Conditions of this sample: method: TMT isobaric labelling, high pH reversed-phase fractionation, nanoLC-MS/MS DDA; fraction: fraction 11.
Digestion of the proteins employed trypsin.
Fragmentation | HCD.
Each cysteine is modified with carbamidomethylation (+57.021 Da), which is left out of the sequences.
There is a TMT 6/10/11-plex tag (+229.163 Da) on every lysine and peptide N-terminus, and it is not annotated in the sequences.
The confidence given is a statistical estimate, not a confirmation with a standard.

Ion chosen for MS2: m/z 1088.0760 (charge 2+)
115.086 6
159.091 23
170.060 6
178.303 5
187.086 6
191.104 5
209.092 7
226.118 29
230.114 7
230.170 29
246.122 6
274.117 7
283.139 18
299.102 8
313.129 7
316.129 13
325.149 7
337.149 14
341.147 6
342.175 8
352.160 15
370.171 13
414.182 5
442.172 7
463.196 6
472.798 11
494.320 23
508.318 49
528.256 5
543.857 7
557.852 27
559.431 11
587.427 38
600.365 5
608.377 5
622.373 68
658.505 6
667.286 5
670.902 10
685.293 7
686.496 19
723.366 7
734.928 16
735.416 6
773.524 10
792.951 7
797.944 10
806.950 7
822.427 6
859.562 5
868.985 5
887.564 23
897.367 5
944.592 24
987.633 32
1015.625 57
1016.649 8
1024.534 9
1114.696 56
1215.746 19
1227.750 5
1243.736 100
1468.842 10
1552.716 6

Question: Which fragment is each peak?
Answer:
immonium W: 159.091
y2: 191.104
internal PQ: 226.118
y3-H2O: 230.114
intact tag: 230.170
internal SW-CO: 246.122
internal SW: 274.117
internal PQG: 283.139
internal WE: 316.129
internal NGAV: 342.175
internal PQGS: 370.171
a1: 559.431
b1: 587.427
b8^2: 622.373
a2: 658.505
b9^2: 670.902
internal PQGSWE: 685.293
b2: 686.496
b10^2: 734.928
b3: 773.524
b12-H2O^2: 797.944
b12^2: 806.950
b4: 887.564
b5: 944.592
a6: 987.633
b6: 1015.625
b7: 1114.696
a8: 1215.746
b8: 1243.736
b10: 1468.842

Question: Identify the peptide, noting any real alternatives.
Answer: KVSNGAVEPQGSWEGTA
P(correct): 99%

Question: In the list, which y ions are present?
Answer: y2.

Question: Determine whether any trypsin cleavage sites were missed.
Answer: Missed after K1; count 1.

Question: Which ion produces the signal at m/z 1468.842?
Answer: m/z 1468.842 corresponds to b10, i.e. the first 10 residues (KVSNGAVEPQ), charge 1+.

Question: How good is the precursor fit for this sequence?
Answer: The error is 0.0 ppm, given a calculated m/z of 1088.0759.